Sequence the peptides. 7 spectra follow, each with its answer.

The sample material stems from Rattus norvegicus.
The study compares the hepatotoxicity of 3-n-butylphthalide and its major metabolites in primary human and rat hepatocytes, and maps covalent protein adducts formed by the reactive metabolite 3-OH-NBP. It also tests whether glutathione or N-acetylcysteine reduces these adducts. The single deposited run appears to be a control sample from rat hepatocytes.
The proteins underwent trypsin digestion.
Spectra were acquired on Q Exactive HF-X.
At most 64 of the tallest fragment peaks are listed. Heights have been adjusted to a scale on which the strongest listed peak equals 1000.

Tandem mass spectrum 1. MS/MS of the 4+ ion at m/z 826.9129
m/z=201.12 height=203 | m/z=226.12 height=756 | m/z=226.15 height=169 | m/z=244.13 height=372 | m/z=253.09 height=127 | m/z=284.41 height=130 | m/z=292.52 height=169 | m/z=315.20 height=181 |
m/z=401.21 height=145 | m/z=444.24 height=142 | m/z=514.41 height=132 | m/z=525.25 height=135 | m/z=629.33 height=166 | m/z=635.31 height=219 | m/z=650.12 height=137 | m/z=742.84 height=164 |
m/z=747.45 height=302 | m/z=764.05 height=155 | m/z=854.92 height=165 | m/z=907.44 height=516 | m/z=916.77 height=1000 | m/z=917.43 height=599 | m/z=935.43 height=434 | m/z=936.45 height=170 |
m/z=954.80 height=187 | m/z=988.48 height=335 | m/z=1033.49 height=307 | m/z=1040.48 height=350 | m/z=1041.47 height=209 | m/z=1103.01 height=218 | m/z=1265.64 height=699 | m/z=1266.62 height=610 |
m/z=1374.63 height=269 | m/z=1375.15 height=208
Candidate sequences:
  GSVVTIPTYALHHDPQHWPKPEEFHPER 90%
Chemical formula: C152H218N42O42
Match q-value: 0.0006
Fragment matches:
- 226.12: b3-H2O+
- 244.13: b3+
- 401.21: y3+
- 444.24: b5+
- 907.44: y14++
- 916.77: y22+++
- 1033.49: y16++
- 1040.48: y8+
- 1265.64: y10+
- 1266.62: y20-H2O++
- 1374.63: y22++

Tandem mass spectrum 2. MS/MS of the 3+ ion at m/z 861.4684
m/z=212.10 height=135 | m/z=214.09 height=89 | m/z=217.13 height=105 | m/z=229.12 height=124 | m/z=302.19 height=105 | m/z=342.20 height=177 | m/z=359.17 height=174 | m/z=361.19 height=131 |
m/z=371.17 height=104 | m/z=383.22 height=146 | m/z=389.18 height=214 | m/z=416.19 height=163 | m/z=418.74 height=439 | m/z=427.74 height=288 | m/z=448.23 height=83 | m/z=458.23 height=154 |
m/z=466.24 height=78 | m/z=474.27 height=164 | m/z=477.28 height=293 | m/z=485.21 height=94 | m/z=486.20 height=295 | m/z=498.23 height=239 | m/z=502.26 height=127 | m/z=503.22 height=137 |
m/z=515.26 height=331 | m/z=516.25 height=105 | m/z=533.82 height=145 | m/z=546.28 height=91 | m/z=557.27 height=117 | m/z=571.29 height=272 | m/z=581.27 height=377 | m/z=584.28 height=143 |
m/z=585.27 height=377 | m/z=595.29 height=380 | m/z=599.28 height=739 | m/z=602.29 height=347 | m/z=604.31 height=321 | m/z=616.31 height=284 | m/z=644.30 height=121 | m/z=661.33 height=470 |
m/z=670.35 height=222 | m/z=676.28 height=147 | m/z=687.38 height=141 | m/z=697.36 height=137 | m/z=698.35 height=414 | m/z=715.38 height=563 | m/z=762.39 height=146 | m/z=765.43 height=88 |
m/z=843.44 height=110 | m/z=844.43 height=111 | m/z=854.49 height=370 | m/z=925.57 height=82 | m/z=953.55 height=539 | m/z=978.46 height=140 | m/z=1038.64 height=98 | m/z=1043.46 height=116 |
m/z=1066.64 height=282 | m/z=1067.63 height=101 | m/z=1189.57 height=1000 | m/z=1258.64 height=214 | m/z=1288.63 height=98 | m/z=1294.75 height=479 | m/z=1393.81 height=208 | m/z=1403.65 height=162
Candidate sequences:
  RLVGQGATAVLLDVPNSEGETEAKK 90%
Chemical formula: C110H188N32O39
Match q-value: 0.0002
Fragment matches:
- 342.20: internal LLD
- 383.22: b8-H2O++
- 418.74: b9-H2O++
- 427.74: b9++
- 477.28: b10++
- 533.82: b11++
- 595.29: y11++
- 687.38: y6-H2O+
- 762.39: y7+
- 765.43: b8-H2O+
- 854.49: b9+
- 953.55: b10+
- 978.46: y9+
- 1038.64: a11+
- 1066.64: b11+
- 1189.57: y11+
- 1288.63: y12+
- 1294.75: b13+
- 1393.81: b14+
- 1403.65: y13+

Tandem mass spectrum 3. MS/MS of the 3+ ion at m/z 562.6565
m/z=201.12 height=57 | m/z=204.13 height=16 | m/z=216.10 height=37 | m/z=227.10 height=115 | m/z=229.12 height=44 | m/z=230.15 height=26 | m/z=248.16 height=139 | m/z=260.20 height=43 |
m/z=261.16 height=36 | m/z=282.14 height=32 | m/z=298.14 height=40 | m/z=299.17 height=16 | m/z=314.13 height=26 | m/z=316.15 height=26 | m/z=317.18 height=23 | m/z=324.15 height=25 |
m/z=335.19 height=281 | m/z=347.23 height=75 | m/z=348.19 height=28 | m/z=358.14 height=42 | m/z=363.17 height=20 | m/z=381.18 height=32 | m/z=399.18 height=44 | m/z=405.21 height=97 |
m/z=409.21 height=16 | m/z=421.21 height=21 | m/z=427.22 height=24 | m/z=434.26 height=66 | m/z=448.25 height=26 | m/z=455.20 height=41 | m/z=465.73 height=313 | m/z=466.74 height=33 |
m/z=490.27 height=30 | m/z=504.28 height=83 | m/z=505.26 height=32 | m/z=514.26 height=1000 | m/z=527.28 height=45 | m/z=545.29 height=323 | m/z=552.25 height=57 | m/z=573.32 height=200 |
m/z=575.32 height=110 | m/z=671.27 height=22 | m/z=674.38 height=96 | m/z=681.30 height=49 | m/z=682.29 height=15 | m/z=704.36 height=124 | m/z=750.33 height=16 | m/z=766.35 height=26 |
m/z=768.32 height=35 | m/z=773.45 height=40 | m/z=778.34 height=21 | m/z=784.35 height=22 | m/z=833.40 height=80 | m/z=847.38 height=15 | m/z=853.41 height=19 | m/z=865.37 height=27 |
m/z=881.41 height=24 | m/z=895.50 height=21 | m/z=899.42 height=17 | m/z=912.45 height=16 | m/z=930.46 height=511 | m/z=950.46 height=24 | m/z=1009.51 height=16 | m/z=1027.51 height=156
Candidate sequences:
  SQGKVLQATVVAVGSGGK 90%
Chemical formula: C72H128N22O24
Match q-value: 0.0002
Fragment matches:
- 216.10: b2+
- 261.16: y3+
- 348.19: y4+
- 405.21: y5+
- 448.25: b9-H2O++
- 504.28: y6+
- 575.32: y7+
- 674.38: y8+
- 773.45: y9+
- 895.50: b9-H2O+

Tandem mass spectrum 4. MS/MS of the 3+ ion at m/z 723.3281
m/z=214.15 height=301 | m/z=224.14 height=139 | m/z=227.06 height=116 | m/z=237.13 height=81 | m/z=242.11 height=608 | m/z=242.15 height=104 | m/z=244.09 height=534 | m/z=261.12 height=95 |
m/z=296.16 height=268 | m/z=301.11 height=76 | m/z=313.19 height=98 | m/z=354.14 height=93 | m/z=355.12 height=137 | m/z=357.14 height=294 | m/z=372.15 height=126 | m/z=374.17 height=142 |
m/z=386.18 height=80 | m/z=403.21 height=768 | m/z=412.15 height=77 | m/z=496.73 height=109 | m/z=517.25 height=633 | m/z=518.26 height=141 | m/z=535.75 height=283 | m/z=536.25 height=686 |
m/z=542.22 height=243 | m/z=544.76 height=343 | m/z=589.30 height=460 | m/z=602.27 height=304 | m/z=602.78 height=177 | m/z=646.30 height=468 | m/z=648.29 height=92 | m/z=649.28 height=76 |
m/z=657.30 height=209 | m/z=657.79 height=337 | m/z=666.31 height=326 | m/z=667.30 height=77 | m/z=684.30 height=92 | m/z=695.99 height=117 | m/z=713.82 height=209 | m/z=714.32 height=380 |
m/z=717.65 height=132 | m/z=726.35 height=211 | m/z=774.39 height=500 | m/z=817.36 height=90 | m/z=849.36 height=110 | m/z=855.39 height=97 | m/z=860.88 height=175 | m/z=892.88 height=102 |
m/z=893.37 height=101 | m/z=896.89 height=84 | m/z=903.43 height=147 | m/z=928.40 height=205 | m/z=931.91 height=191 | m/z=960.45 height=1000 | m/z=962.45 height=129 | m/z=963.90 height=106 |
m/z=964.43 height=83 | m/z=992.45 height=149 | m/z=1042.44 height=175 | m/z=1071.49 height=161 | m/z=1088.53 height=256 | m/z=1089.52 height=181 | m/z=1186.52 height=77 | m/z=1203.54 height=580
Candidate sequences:
  QLAASSQDM(ox)IDHEHPESTR 99%
Chemical formula: C87H138N28O35S
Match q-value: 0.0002
Fragment matches:
- 224.14: b2-H2O+
- 242.15: b2+
- 296.16: b3-NH3+
- 313.19: b3+
- 496.73: y8++
- 589.30: y5+
- 602.27: y10-NH3++
- 648.29: b12-H2O++
- 657.30: b12++
- 684.30: y11++
- 717.65: prec-NH3+++
- 726.35: y6+
- 817.36: y14-CH4SO++
- 849.36: y14++
- 855.39: y7+
- 860.88: y15-CH4SO++
- 892.88: y15++
- 928.40: y16++
- 931.91: y17-CH4SO++
- 963.90: y17++
- 992.45: y8+
- 1203.54: y10-NH3+

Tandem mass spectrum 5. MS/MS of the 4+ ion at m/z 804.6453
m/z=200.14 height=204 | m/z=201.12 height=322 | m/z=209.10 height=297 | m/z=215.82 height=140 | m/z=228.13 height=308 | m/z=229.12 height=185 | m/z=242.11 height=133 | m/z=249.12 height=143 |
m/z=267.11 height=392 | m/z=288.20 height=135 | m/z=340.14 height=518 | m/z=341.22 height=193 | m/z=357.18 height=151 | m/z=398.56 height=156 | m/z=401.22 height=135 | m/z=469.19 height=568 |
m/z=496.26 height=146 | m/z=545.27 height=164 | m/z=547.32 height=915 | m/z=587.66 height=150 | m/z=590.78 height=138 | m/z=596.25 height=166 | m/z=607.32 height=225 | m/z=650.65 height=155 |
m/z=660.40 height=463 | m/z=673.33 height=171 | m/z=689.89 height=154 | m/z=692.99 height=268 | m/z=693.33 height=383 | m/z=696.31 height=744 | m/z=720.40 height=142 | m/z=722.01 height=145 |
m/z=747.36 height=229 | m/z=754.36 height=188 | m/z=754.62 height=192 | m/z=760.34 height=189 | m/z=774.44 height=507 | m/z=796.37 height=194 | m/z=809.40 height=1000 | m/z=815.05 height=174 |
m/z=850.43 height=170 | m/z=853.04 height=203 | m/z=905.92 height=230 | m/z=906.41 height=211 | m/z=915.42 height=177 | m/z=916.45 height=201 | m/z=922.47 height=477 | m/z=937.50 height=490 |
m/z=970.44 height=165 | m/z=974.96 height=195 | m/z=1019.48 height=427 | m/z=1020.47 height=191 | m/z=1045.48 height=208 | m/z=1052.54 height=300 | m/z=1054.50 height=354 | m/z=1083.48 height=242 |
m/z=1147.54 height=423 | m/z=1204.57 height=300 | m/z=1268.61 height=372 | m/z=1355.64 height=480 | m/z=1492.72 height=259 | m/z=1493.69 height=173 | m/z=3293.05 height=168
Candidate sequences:
  MAHEINIIWAAHQAHHSSEDYNLSTALR 99%
Chemical formula: C140H211N43O43S
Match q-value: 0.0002
Fragment matches:
- 267.11: internal HE
- 288.20: y2+
- 340.14: b3+
- 341.22: internal INI
- 469.19: b4+
- 547.32: y5+
- 660.40: y6+
- 696.31: b6+
- 722.01: b19+++
- 760.34: b20+++
- 774.44: y7+
- 809.40: b7+
- 905.92: y16-H2O++
- 906.41: y16-NH3++
- 916.45: y24+++
- 922.47: b8+
- 937.50: y8+
- 974.96: y17-NH3++
- 1045.48: y19-H2O++
- 1052.54: y9+
- 1054.50: y19++
- 1147.54: y20++
- 1268.61: y11+
- 1355.64: y12+
- 1492.72: y13+

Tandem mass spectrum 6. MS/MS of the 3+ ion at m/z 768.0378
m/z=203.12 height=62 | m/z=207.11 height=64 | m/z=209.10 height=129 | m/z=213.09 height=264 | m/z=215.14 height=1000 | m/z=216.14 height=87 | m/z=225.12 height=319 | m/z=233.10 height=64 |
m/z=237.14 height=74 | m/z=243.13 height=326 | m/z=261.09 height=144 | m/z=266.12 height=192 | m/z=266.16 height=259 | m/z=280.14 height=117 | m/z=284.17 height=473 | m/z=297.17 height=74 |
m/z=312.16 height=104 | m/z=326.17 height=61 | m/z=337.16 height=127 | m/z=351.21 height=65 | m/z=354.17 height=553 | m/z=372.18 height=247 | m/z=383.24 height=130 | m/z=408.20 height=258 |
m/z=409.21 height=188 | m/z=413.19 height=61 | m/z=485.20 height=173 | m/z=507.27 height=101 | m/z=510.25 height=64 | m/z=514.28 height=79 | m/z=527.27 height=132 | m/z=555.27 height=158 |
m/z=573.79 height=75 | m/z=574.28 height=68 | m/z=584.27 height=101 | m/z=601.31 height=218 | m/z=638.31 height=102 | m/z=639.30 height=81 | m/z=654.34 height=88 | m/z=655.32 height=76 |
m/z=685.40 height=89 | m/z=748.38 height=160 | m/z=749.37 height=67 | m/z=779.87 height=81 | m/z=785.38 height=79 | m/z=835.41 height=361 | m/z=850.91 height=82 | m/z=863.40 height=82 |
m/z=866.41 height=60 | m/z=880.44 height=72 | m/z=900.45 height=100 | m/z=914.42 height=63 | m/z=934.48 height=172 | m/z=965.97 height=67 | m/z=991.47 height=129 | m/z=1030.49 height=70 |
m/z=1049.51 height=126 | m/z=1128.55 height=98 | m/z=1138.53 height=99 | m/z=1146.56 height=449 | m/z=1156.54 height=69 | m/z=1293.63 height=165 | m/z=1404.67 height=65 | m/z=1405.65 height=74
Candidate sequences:
  ELEMVAAHQFPDVSFSMVHK 99%
Chemical formula: C103H156N26O30S2
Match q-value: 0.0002
Fragment matches:
- 215.14: a2+
- 225.12: b2-H2O+
- 243.13: b2+
- 261.09: internal EM
- 266.16: y2-H2O+
- 280.14: internal AAH
- 284.17: y2+
- 337.16: internal AHQ
- 354.17: b3-H2O+
- 372.18: b3+
- 383.24: y3+
- 408.20: internal AAHQ
- 409.21: y7-H2O++
- 413.19: internal HQF
- 485.20: b4-H2O+
- 514.28: y4+
- 573.79: y10++
- 584.27: b5-H2O+
- 601.31: y5+
- 638.31: y11-H2O++
- 655.32: b6-H2O+
- 748.38: y6+
- 779.87: y13++
- 835.41: y7+
- 850.91: y15++
- 863.40: b8-H2O+
- 900.45: y16++
- 934.48: y8+
- 965.97: y17++
- 991.47: b9-H2O+
- 1030.49: y18++
- 1049.51: y9+
- 1128.55: y10-H2O+
- 1138.53: b10-H2O+
- 1146.56: y10+
- 1156.54: b10+
- 1293.63: y11+
- 1404.67: y12-NH3+

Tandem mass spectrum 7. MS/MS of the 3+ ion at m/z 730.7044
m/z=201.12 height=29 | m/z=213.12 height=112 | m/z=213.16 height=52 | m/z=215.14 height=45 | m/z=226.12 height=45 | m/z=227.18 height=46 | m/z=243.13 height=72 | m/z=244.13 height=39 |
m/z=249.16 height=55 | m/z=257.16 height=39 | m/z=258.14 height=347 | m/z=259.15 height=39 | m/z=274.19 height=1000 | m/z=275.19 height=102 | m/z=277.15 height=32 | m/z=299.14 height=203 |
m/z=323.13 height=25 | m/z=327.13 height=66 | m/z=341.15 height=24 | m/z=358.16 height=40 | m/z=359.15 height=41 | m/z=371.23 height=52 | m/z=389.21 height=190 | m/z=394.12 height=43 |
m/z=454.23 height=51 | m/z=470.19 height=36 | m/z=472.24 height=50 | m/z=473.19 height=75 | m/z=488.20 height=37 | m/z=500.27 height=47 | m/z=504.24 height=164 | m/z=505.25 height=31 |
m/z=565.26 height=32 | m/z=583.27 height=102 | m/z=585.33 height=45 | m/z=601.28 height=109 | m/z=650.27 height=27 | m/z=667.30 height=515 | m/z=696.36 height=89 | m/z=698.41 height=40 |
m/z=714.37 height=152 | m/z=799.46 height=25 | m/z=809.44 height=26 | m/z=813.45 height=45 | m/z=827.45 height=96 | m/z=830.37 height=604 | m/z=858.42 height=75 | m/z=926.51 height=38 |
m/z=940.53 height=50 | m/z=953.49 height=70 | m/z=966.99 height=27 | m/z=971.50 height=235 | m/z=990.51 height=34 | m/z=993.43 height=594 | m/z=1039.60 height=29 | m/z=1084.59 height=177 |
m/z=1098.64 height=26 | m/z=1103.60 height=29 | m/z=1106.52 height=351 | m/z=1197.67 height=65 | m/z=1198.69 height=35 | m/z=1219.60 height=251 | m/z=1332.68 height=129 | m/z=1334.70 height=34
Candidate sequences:
  SAVLEDDKLLLYYYDDVR 99%
Chemical formula: C100H152N22O33
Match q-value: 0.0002
Fragment matches:
- 213.16: internal VL
- 244.13: internal DK
- 257.16: y2-NH3+
- 258.14: b3+
- 274.19: y2+
- 358.16: internal LED
- 371.23: b4+
- 389.21: y3+
- 472.24: internal DDKL
- 473.19: internal LEDD
- 488.20: internal EDDK
- 500.27: b5+
- 504.24: y4+
- 650.27: y5-NH3+
- 667.30: y5+
- 830.37: y6+
- 858.42: b8+
- 953.49: b9-H2O+
- 966.99: y15++
- 971.50: b9+
- 993.43: y7+
- 1084.59: b10+
- 1106.52: y8+
- 1197.67: b11+
- 1219.60: y9+
- 1332.68: y10+